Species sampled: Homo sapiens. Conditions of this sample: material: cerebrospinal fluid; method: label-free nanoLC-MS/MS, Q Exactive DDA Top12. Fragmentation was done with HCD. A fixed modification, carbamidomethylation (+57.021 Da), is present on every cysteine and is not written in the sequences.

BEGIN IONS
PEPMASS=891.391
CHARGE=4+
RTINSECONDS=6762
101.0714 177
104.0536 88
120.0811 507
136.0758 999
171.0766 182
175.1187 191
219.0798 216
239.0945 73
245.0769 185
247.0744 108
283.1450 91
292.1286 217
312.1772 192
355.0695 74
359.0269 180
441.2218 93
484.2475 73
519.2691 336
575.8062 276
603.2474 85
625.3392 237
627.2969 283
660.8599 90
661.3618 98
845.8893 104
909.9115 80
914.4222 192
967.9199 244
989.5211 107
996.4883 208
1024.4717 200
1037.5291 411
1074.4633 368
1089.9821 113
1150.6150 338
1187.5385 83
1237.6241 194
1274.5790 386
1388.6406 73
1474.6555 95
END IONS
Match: DMENLEDVFYQMIDESQ(+0.98)SLSLCGMVWEHR, strong or DMENLEDVFYQMIDESQSLSLCGMVWEHR via the M+1 peak, very weak
PTMs: deamidation on Q17; Calculated mass: 3561.5197 Da; Bond coverage: 14 of 28; Protein: Complement factor B (CFB, P00751); Position in protein: 457-485; Species: Homo sapiens; Precursor neutral mass: 3561.535 Da; Order not fixed by the main ion series: D1-M2, E3-L5, E6-Q11, D14-E15, S16-L19, G23-V25
Peaks accounted for, assuming the first: {"101.0714": "immonium Q", "104.0536": "immonium M", "120.0811": "immonium F", "136.0758": "immonium Y", "175.1187": "y1+", "219.0798": "a2+", "245.0769": "int. ED", "247.0744": "b2+", "292.1286": "int. YQ", "312.1772": "y2+", "441.2218": "y3+", "603.2474": "b5+", "627.2969": "y4+", "845.8893": "y14++", "914.4222": "y7+", "967.9199": "y16++", "1024.4717": "y17++", "1074.4633": "y8+", "1089.9821": "y18++", "1187.5385": "y9+", "1274.5790": "y10+"}